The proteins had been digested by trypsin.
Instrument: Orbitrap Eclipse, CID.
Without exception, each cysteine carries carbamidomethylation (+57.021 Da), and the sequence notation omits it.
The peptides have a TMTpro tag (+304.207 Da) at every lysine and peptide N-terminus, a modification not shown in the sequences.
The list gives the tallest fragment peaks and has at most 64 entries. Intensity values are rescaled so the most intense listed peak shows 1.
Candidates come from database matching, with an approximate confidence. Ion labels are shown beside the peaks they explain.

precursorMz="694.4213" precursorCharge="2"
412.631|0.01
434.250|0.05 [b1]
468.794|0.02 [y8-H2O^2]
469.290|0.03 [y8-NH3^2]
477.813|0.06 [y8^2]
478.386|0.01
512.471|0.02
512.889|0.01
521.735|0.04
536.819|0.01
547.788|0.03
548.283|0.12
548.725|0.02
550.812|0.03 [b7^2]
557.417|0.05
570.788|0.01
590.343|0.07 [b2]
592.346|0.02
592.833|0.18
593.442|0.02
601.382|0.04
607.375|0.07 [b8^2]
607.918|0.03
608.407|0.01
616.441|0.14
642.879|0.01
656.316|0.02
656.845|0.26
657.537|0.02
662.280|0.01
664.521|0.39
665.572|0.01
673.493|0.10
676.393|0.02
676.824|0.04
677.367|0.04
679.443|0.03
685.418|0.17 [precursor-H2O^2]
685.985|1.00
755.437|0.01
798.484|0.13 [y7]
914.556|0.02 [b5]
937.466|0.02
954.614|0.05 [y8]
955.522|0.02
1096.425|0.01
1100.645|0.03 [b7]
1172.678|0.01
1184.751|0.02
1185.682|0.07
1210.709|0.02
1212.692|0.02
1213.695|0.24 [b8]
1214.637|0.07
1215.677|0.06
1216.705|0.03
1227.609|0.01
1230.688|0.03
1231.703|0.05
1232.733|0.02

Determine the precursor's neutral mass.
Taking the proton mass 1.00728 off the m/z and then multiplying by 2 gives 1386.828 Da.

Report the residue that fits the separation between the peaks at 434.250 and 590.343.
The gap equals 156.093 and corresponds to arginine (R), which has a residue mass of 156.101.

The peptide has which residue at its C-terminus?
Arginine, i.e. R.

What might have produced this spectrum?
ERPVQSVLR - firm

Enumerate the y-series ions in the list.
y7 and y8.